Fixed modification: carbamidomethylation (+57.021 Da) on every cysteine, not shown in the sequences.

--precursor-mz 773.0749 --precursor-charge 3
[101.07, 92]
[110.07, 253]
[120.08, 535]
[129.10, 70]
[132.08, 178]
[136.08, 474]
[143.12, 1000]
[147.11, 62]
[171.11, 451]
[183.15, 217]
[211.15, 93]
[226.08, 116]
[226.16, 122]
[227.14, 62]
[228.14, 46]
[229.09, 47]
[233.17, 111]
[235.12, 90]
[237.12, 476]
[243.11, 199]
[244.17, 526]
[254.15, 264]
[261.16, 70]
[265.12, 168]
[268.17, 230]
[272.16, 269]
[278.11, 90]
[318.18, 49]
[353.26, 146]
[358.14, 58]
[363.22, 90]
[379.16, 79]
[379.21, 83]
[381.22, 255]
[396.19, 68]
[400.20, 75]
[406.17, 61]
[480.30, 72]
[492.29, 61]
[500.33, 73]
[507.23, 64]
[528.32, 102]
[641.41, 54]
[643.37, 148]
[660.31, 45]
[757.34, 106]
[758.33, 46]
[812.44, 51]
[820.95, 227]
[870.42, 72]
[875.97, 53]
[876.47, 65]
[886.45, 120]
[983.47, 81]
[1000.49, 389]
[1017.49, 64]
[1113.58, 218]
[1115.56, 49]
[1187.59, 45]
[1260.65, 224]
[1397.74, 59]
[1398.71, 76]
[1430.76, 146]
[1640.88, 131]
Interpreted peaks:
Q immonium	101.07
H immonium	110.07
F immonium	120.08
y1-18	129.10
Y immonium	136.08
a2	143.12
y1	147.11
b2	171.11
internal PL-28	183.15
internal PL	211.15
y2-18	226.16
y2-17	227.14
internal IN	228.14
internal NN	229.09
internal LF-28	233.17
internal HP	235.12
internal TY-28	237.12
internal NQ	243.11
y2	244.17
b3-18	254.15
internal LF	261.16
internal TY	265.12
internal PLG	268.17
b3	272.16
internal YN	278.11
internal GLF	318.18
internal NNE	358.14
y3-18	363.22
internal YVH	400.20
internal YNQ	406.17
y4	480.30
internal TYNQ	507.23
internal PLGLF	528.32
internal PLGLFI	641.41
y5	643.37
b6-17	660.31
y14-17^2	812.44
y14^2	820.95
y15-18^2	875.97
y15-17^2	876.47
y7	886.45
y8-17	983.47
y8	1000.49
y9	1113.58
y10	1260.65
y12	1430.76
y14	1640.88
First choice: GITYNQPLGLFINNEYVHPK (confidence 99%)
Modifications: none; Cleavages seen: 12 of 19; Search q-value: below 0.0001; Source protein: Aldehyde dehydrogenase (NAD(P)(+)) (ALD5, A0A1D8PGT5); Organism: Candida albicans

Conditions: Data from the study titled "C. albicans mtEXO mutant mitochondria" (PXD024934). The sample was prepared from Candida albicans. Experimental condition: material: isolated mitochondria; extract: FASP trypsin digest. Protein digestion was performed with trypsin. MS instrument: LTQ Orbitrap Elite | fragmentation: HCD.